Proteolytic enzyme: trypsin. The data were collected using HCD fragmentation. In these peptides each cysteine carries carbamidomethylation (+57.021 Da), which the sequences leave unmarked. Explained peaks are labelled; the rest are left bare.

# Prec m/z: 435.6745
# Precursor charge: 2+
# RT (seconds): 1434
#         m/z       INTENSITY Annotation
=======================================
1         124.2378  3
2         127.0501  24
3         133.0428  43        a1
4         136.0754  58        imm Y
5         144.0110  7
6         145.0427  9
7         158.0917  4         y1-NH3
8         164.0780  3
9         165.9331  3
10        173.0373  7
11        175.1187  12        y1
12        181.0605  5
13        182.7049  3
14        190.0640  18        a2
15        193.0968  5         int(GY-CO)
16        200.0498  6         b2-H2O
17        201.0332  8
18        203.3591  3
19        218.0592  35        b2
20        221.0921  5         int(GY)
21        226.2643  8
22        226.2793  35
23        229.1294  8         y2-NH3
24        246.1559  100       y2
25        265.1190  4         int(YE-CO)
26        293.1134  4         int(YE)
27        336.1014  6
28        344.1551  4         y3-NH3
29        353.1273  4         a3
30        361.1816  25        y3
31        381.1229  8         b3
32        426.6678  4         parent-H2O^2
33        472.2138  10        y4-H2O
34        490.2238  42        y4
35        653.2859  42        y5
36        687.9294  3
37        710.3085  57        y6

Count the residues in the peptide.
The peptide is 7 residues long.

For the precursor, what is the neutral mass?
First m/z − 1.00728, then × 2: 869.334 Da.

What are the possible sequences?
CGYEDAR (high)